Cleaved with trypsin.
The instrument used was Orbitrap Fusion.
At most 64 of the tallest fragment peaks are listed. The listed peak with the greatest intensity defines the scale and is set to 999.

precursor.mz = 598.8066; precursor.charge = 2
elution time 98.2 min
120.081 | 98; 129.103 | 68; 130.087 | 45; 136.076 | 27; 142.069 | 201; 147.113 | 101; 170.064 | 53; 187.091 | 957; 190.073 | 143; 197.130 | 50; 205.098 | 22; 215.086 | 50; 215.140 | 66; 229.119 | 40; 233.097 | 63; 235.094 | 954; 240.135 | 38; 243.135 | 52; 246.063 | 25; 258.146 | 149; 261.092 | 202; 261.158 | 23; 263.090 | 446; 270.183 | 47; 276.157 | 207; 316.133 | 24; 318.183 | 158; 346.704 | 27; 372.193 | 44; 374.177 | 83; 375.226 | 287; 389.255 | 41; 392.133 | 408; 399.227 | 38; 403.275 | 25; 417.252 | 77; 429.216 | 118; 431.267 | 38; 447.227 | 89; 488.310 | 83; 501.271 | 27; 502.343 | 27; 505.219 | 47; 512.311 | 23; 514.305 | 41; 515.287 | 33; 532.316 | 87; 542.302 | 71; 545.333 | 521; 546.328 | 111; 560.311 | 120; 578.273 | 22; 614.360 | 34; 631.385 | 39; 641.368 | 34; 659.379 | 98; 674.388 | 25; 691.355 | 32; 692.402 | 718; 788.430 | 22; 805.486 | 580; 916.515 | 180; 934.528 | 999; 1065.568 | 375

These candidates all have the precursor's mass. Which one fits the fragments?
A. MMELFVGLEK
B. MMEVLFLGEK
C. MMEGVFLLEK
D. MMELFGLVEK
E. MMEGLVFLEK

Final answer: D, MMELFGLVEK. Match counts for b and y ions: 11 for A, 7 for B, 7 for C, 13 for D and 7 for E.

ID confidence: confident, 99%
Annotated peaks: 147.11 y1 | 276.16 y2 | 375.23 y3 | 488.31 y4 | 545.33 y5 | 692.40 y6 | 346.70 y6(2+) | 805.49 y7 | 934.53 y8 | 1065.57 y9 | 263.09 b2 | 392.13 b3 | 505.22 b4 | 129.10 y1-18 | 130.09 y1-17 | 258.15 y2-18 | 674.39 y6-18 | 916.52 y8-18 | 235.09 a2 | 205.10 int(FG) | 215.14 int(EL-28) | 229.12 int(VE) | 233.10 int(ME-28) | 243.14 int(EL) | 261.09 int(ME) | 270.18 int(GLV) | 318.18 int(LFG) | 374.18 int(MEL) | 399.23 int(GLVE) | 417.25 int(FGLV) | 431.27 int(LFGL) | 447.23 int(ELFG) | 120.08 immonium F